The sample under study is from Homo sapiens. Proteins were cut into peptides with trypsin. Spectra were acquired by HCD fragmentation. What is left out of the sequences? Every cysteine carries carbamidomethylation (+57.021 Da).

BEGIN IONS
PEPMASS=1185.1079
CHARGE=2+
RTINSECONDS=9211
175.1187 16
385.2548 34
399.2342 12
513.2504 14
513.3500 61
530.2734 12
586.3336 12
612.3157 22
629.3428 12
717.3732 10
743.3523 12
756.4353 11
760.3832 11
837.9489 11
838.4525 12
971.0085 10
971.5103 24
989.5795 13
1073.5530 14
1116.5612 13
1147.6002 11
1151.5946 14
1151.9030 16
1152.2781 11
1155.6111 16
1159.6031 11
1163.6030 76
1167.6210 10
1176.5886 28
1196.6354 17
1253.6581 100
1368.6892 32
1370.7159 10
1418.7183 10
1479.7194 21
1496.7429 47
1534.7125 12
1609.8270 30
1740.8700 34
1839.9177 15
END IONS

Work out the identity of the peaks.
y1: 175.1187
y3: 385.2548
y4: 513.3500
y7: 756.4353
y11: 1196.6354
y12: 1253.6581
y13: 1368.6892
y14: 1496.7429
y15: 1609.8270
y16: 1740.8700
b4: 399.2342
b5: 530.2734
b6: 629.3428
b7: 760.3832
b10: 1116.5612
y14-NH3: 1479.7194
b5-NH3: 513.2504
b6-NH3: 612.3157
b7-NH3: 743.3523
precursor-NH3(2+): 1176.5886

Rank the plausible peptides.
(carb)-AGVKMVMIQDGPQNTGADKPLR 0.99

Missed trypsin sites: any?
1, C-terminal to K4.

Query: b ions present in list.
b4, b5, b6, b7 and b10.

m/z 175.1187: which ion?
The signal at m/z 175.1187 is annotated y1: the last residue (R), charge 1+.

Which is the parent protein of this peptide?
Far upstream element-binding protein 1 (FUBP1, Q96AE4), residues 215 to 236.